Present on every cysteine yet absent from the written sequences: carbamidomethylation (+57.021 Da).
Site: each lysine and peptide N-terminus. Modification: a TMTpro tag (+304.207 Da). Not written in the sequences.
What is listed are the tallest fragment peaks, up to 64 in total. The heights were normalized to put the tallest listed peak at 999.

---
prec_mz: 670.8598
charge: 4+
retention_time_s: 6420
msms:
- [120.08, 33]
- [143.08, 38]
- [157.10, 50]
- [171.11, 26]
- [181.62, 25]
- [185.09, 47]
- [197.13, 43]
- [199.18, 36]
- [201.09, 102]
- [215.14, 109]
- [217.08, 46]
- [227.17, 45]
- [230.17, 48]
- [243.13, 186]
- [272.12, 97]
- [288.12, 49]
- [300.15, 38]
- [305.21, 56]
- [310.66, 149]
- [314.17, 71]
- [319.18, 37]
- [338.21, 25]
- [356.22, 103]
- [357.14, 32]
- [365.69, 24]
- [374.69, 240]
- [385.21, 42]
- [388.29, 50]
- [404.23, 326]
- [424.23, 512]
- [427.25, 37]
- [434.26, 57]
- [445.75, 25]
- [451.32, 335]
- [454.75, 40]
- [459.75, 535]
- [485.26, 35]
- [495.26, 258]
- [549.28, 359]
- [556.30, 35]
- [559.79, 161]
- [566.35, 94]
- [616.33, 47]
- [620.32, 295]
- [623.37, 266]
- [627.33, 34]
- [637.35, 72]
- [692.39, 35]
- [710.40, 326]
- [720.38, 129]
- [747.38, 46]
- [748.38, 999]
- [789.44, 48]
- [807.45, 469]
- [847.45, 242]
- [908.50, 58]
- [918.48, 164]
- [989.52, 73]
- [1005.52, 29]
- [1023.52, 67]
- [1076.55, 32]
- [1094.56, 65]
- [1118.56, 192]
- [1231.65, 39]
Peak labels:
  451.32 y1 +K
  566.35 y2 +D
  623.37 y3 +G
  710.40 y4 +S
  807.45 y5 +P
  404.23 y5^2
  908.50 y6 +T
  454.75 y6^2
  1023.52 y7 +D
  1094.56 y8 +A
  434.26 b1 +E
  549.28 b2 +D
  620.32 b3 +A
  748.38 b4 +Q
  847.45 b5 +V
  918.48 b6 +A
  989.52 b7 +A
  1118.56 b8 +E
  1231.65 b9 +I
  692.39 y4-18
  789.44 y5-18
  445.75 y6-18^2
  1005.52 y7-18
  1076.55 y8-18
  720.38 a4
  143.08 internal AA
  157.10 internal PS-28
  171.11 internal VA
  185.09 internal PS
  199.18 internal IL-28
  201.09 internal AE
  215.14 internal EI-28
  217.08 internal DT
  227.17 internal IL
  243.13 internal EI
  272.12 internal AAE
  288.12 internal ADT
  300.15 internal IAD
  314.17 internal AEI
  338.21 internal EIL-18
  356.22 internal EIL
  357.14 internal PSGD
  385.21 internal AAEI
  427.25 internal AEIL
  485.26 internal EILE
  305.21 whole tag
Possible identities: {"EDAQVAAEILEIADTPSGDK": 0.99}
Modifications: only the fixed ones; Formula: C103[13C]14H192N24[15N]4O42; Calculated monoisotopic mass: 2679.4100 Da; Matched intensity: 72%; Bonds covered: 17 of 19; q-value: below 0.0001; Protein: Annexin A6 (ANXA6, P08133); Position in protein: 521-540; Taxon: Homo sapiens; Neutral mass: 2679.410 Da

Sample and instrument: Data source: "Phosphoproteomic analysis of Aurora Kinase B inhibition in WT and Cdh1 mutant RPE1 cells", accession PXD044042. The sample material stems from Homo sapiens. Experimental condition: strain: RPE1; material: cells; tmt mix: wild type and Cdh1 mutant, barasertib and untreated. Digestion of the proteins employed trypsin. Acquisition details: instrument Orbitrap Eclipse, fragmentation HCD.